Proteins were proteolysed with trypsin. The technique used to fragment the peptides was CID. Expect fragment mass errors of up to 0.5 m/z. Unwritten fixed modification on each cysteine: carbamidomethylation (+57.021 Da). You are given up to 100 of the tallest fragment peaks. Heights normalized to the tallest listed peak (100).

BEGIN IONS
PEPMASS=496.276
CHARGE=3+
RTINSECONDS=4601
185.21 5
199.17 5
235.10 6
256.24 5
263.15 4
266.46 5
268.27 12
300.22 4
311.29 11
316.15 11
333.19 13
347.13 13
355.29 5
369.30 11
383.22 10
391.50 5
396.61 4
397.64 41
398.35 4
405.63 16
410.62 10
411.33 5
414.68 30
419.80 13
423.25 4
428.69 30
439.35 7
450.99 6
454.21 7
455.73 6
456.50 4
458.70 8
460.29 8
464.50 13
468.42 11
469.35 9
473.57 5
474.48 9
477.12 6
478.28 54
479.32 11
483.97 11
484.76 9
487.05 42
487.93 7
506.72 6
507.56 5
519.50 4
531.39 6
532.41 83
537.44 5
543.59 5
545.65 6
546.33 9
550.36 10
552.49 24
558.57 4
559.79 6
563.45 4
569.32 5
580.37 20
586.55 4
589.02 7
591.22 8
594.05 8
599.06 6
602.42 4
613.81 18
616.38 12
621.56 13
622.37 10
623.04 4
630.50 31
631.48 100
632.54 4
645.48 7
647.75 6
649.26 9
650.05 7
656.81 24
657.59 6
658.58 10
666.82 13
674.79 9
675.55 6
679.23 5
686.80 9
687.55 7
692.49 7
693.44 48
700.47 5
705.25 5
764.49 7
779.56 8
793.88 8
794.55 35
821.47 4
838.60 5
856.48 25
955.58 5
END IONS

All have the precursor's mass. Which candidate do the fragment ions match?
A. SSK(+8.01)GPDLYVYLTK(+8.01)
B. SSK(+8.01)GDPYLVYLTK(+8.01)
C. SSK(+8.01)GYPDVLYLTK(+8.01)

SSK(+8.01)GPDLYVYLTK(+8.01), choice A. Per candidate, the matched b and y ions number 24 for A, 20 for B and 16 for C.

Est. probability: 0.99
Peak assignments: 256.24 [y2+]; 369.30 [y3+]; 532.41 [y4+]; 631.48 [y5+]; 794.55 [y6+]; 397.64 [y6++]; 589.02 [y10++]; 656.81 [y11++]; 700.47 [y12++]; 311.29 [b3+]; 580.37 [b6+]; 693.44 [b7+]; 347.13 [b7++]; 856.48 [b8+]; 428.69 [b8++]; 955.58 [b9+]; 478.28 [b9++]; 616.38 [b11++]; 666.82 [b12++]; 419.80 [b8-H2O++]; 632.54 [y5+ 13C]